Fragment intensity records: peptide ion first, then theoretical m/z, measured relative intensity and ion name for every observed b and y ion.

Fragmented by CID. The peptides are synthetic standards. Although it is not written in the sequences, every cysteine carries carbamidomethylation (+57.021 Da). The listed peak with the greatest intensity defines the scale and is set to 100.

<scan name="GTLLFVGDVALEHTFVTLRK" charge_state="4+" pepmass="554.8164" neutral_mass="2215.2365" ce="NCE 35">
<x>159.08 173.12 255.17 259.18 272.16 303.21 334.53 377.55 382.24 385.24 415.24 416.30 432.77 438.92 471.95 510.29 517.35 529.29 532.31 562.32 565.82 611.34 616.41 622.36 631.38 649.04 657.88 676.86 686.73 690.72 707.41 720.41 727.39 763.48 764.93 793.44 803.43 842.97 850.46 864.53 902.50 916.51 957.52 973.54 1001.59 1035.57 1086.62 1130.63</x>
<y>1 1 2 1 6 1 1 1 1 9 2 1 1 4 9 4 2 28 4 10 6 94 1 14 3 84 13 1 100 1 4 1 6 1 5 24 1 10 1 1 1 7 1 1 1 1 1 1</y>
<assignment>"b2" "y4+++" "y6+++" "y4++" "b3" "y2" "y8+++" "y9+++" "y6++" "b4" "y10+++" "y3" "y7++" "y11+++" "y12+++" "y13+++" "y4" "y14+++" "b5" "y15+++" "y9++" "y16+++" "y5" "y10++" "b6" "y17+++" "y11++" "b13++" "y18+++" "b19+++" "y12++" "y19+++" "b14++" "y6" "y13++" "y14++" "b8" "y15++" "b16++" "y7" "b9" "y16++" "b18++" "b10" "y8" "b19++" "b11" "y9"</assignment>
</scan>

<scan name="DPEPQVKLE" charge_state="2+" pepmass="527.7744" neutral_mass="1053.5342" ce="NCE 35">
<x>148.06 213.09 261.14 308.69 342.13 357.21 389.24 397.71 421.73 439.18 454.25 470.26 488.31 567.24 616.37 666.31 713.42 794.40 842.46 907.49 939.51</x>
<y>1 10 8 1 38 8 23 2 2 1 11 6 7 3 3 14 100 12 5 13 1</y>
<assignment>"y1" "b2" "y2" "y5++" "b3" "y6++" "y3" "b7++" "y7++" "b4" "b8++" "y8++" "y4" "b5" "y5" "b6" "y6" "b7" "y7" "b8" "y8"</assignment>
</scan>

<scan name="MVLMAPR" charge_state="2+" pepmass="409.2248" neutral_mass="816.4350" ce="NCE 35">
<x>175.12 231.12 237.63 272.17 294.17 343.21 344.20 474.25 475.24 546.28 587.33 643.33 686.40</x>
<y>1 43 1 3 7 14 15 23 8 3 100 1 6</y>
<assignment>"y1" "b2" "y4++" "y2" "y5++" "y3" "b3" "y4" "b4" "b5" "y5" "b6" "y6"</assignment>
</scan>

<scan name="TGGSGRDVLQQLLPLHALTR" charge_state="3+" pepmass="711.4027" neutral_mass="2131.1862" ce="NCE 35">
<x>216.10 276.17 299.18 303.13 316.14 355.72 360.15 389.25 404.25 422.22 460.29 460.79 486.25 516.25 517.33 550.28 581.36 597.35 606.82 631.28 645.39 663.36 701.93 711.89 730.35 751.46 768.43 807.48 836.96 843.43 872.48 887.03 915.54 920.57 929.02 971.49 979.54 1016.08 1033.65 1099.55 1161.71 1212.63 1289.77 1325.72 1501.92 1535.85</x>
<y>1 1 4 1 1 2 1 4 18 1 9 9 7 2 2 27 5 13 24 7 8 19 13 1 4 2 3 100 11 11 7 3 4 23 7 8 4 1 5 4 2 6 1 8 1 1</y>
<assignment>"b3" "y2" "y5++" "b4" "b7++" "y6++" "b5" "y3" "y7++" "b9++" "y4" "y8++" "b10++" "b6" "y9++" "b11++" "y10++" "y5" "b12++" "b7" "y11++" "b13++" "y12++" "b14++" "b8" "y13++" "b15++" "y7" "b16++" "b9" "b17++" "y15++" "y16++" "y8" "b18++" "b10" "b19++" "y19++" "y9" "b11" "y10" "b12" "y11" "b13" "y13" "b15"</assignment>
</scan>

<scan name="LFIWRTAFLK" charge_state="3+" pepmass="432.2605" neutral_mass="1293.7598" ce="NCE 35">
<x>130.60 147.11 204.14 239.65 260.20 261.16 358.72 368.23 374.24 407.27 409.24 444.76 461.27 478.30 517.81 518.29 560.32 574.83 579.35 591.35 716.42 735.45 817.47 888.51 1035.58</x>
<y>1 1 1 1 1 19 1 2 2 1 1 1 11 1 100 73 1 1 1 35 1 1 1 1 1</y>
<assignment>"y2++" "y1" "y3++" "y4++" "y2" "b2" "b5++" "y6++" "b3" "y3" "b6++" "b7++" "y7++" "y4" "y8++" "b8++" "b4" "b9++" "y5" "y9++" "b5" "y6" "b6" "b7" "b8"</assignment>
</scan>

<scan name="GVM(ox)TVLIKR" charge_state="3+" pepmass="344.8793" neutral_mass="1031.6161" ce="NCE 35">
<x>152.11 157.10 175.12 208.65 265.19 303.21 304.13 314.73 365.25 405.18 416.30 429.76 438.77 488.30 504.25 529.38 617.33 628.45 730.42</x>
<y>1 11 1 1 1 1 1 1 7 1 1 8 100 1 1 1 1 1 1</y>
<assignment>"y2++" "b2" "y1" "y3++" "y4++" "y2" "b3" "y5++" "y6++" "b4" "y3" "b8++" "y7++" "y8++" "b5" "y4" "b6" "y5" "b7"</assignment>
</scan>

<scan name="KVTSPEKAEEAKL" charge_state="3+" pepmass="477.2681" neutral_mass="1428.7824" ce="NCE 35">
<x>132.10 165.11 166.12 228.17 257.16 260.20 295.16 321.68 329.22 330.68 331.23 385.72 394.73 416.25 421.24 459.25 460.28 485.76 507.78 513.30 550.29 551.29 585.80 589.32 601.82 642.35 649.85 651.35 660.36 770.44 788.45 841.48 917.49 970.52 1014.55 1099.56 1101.58 1170.60</x>
<y>1 1 1 4 1 4 1 1 4 4 24 3 10 9 7 15 16 3 15 2 23 19 40 9 51 30 64 100 23 5 2 1 1 2 3 1 1 2</y>
<assignment>"y1" "b3++" "y3++" "b2" "b5++" "y2" "y5++" "b6++" "b3" "y6++" "y3" "b7++" "y7++" "b4" "b8++" "y8++" "y4" "b9++" "y9++" "b5" "b10++" "y10++" "b11++" "y5" "y11++" "b6" "b12++" "y12++" "y6" "b7" "y7" "b8" "y8" "b9" "y9" "b10" "y10" "b11"</assignment>
</scan>